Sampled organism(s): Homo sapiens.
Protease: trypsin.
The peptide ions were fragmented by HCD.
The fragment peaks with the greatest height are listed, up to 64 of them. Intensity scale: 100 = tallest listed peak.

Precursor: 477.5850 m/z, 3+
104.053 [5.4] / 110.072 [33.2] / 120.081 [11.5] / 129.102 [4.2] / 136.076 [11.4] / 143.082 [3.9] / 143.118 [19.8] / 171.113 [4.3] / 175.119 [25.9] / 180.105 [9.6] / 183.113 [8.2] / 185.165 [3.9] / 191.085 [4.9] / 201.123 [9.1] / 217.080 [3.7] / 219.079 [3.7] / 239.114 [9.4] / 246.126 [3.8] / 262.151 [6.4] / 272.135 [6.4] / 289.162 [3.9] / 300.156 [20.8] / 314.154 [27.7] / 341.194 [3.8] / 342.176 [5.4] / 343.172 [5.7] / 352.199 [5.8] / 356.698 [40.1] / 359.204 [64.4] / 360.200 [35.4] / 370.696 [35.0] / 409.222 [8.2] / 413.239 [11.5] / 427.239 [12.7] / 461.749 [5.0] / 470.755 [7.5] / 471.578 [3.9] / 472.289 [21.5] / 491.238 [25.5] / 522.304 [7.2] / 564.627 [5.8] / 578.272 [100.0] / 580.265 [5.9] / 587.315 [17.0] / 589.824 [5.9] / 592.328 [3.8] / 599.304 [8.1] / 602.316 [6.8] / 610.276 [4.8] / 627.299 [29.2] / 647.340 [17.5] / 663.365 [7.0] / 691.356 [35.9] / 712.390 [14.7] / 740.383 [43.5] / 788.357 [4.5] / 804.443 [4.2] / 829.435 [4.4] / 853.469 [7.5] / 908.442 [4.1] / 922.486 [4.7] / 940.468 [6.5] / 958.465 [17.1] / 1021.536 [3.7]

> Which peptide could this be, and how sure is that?
HDRAFLLSMANR
Est. probability: 0.99
Lower-ranked matches: none

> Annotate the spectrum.
- 175.119: y1
- 289.162: y2
- 360.200: y3
- 491.238: y4
- 246.126: y4^2
- 578.272: y5
- 691.356: y6
- 804.443: y7
- 589.824: y10^2
- 647.340: y11^2
- 627.299: b5
- 314.154: b5^2
- 740.383: b6
- 370.696: b6^2
- 853.469: b7
- 427.239: b7^2
- 470.755: b8^2
- 272.135: y2-17
- 343.172: y3-17
- 610.276: b5-17
- 922.486: b8-18
- 461.749: b8-18^2
- 599.304: a5
- 712.390: a6
- 471.578: precursor-18^3
- 183.113: internal LS-18
- 191.085: internal SM-28
- 201.123: internal LS
- 219.079: internal SM
- 104.053: imm(M)
- 110.072: imm(H)
- 120.081: imm(F)

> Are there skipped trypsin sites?
Yes, 1: after R3.